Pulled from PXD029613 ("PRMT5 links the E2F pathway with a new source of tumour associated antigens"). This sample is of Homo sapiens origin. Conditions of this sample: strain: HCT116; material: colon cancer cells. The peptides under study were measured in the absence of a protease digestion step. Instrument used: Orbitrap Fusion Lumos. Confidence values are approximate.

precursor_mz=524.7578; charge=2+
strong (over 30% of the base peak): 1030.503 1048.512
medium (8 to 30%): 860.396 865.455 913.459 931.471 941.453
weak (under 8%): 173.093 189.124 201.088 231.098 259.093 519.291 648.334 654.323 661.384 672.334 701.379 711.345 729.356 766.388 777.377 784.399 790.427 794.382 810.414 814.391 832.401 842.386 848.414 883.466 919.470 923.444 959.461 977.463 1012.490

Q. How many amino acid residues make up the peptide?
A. Its length is 9 residues.

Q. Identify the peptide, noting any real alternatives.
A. EEERKGMVA (prob. 99%)

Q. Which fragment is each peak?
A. 1048.51: prec, 931.47: a8, 941.45: b8-H2O, 860.40: b7, 959.46: b8, 842.39: b7-H2O, 790.43: y7, 919.47: y8, 189.12: y2, 661.38: y6, 832.40: a7, 729.36: b6, 711.35: b6-H2O, 672.33: b5, 231.10: a2, 654.32: b5-H2O, 259.09: b2
Probable co-eluting peptide: AEAEETARTA [z=2] - 201.09: b2, 519.29: y5, 648.33: y6, 777.38: y7, 848.41: y8, 977.46: y9